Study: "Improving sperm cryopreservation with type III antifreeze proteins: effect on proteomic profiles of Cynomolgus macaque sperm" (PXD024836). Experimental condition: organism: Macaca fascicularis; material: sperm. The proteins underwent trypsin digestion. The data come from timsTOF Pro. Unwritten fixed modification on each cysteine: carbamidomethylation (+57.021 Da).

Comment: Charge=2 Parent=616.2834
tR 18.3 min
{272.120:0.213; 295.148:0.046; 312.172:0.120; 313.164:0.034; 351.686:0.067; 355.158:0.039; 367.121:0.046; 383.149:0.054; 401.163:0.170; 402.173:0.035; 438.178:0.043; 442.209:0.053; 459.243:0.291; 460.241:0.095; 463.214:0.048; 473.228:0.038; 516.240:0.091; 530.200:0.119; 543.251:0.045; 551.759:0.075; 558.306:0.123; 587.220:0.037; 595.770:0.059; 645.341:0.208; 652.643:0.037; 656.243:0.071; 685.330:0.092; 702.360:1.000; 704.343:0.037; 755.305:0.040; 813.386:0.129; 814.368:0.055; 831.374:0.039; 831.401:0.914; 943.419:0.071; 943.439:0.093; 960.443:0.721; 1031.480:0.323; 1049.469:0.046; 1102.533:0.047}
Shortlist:
1. [+42.0106]-SAAEEGSVFHR: 0.99
PTMs: acetylation on the N-terminus
Chemical formula: C52H78N16O19
Calculated monoisotopic mass: 1230.5629 Da
Error: -8.7 ppm
Intensity explained: 88%
Bonds covered: 9 of 10
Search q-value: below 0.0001
Order taken from the database: H10-R11
Matched peaks:
{272.120:0.213 = b3; 295.148:0.046 = y2-NH3; 312.172:0.120 = y2; 313.164:0.034 = ?; 351.686:0.067 = y6^2; 355.158:0.039 = ?; 367.121:0.046 = ?; 383.149:0.054 = b4-H2O; 401.163:0.170 = b4; 402.173:0.035 = ?; 438.178:0.043 = ?; 442.209:0.053 = y3-NH3; 459.243:0.291 = y3; 460.241:0.095 = ?; 463.214:0.048 = ?; 473.228:0.038 = ?; 516.240:0.091 = y9^2; 530.200:0.119 = b5; 543.251:0.045 = y10-NH3^2; 551.759:0.075 = y10^2; 558.306:0.123 = y4; 587.220:0.037 = b6; 595.770:0.059 = ?; 645.341:0.208 = y5; 652.643:0.037 = ?; 656.243:0.071 = b7-H2O; 685.330:0.092 = y6-NH3; 702.360:1.000 = y6; 704.343:0.037 = ?; 755.305:0.040 = b8-H2O; 813.386:0.129 = y7-H2O; 814.368:0.055 = y7-NH3; 831.374:0.039 = ?; 831.401:0.914 = y7; 943.419:0.071 = y8-NH3; 943.439:0.093 = ?; 960.443:0.721 = y8; 1031.480:0.323 = y9; 1049.469:0.046 = ?; 1102.533:0.047 = y10}